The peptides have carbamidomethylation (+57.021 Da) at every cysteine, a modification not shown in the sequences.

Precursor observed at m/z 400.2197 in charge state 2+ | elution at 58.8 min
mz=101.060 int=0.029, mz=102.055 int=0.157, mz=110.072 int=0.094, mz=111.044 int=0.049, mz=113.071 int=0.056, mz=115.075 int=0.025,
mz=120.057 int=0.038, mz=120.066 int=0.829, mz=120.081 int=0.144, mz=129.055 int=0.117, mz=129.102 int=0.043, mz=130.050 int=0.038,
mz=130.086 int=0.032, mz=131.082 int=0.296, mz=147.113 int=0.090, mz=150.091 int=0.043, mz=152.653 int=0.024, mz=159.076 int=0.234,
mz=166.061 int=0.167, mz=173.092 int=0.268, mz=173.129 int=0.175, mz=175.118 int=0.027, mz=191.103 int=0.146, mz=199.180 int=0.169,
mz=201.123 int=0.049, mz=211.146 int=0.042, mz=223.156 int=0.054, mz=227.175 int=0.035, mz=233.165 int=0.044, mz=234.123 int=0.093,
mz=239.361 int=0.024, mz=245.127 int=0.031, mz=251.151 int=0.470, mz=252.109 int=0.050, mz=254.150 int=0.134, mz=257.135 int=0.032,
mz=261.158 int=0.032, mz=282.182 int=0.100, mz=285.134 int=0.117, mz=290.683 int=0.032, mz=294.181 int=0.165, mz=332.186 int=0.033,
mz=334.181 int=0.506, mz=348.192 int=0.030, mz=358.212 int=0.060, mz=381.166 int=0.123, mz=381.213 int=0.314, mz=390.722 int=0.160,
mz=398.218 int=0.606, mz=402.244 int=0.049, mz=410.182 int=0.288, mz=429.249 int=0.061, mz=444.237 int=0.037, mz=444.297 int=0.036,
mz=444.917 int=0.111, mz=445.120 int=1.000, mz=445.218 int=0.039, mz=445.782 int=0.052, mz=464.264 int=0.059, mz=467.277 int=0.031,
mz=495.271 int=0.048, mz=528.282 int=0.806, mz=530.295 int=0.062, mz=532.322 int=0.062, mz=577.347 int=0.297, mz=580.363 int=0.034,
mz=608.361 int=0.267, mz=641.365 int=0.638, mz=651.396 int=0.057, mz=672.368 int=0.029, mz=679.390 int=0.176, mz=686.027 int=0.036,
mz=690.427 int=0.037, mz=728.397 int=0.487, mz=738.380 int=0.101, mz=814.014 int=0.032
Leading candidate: ASLFSFK, probability 99%
Modifications: none | Molecular formula: C39H58N8O10 | Matched intensity: 30% | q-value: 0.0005 | Precursor neutral mass: 798.425 Da
Matched peaks: 120.08 [immonium F], 129.10 [y1-H2O], 130.09 [y1-NH3], 131.08 [a2], 147.11 [y1], 159.08 [b2], 254.15 [b3-H2O], 294.18 [y2], 348.19 [int SLF], 381.21 [y3], 528.28 [y4], 641.37 [y5], 728.40 [y6]

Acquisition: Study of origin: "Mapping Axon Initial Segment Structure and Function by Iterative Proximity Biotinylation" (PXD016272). Sample species: Rattus norvegicus. Sample conditions: strain: Sprague-Dawley; material: primary hippocampal neurons; extract: streptavidin pull-down of biotinylated proteins. The enzyme used for digestion was trypsin. Precursors were fragmented using HCD.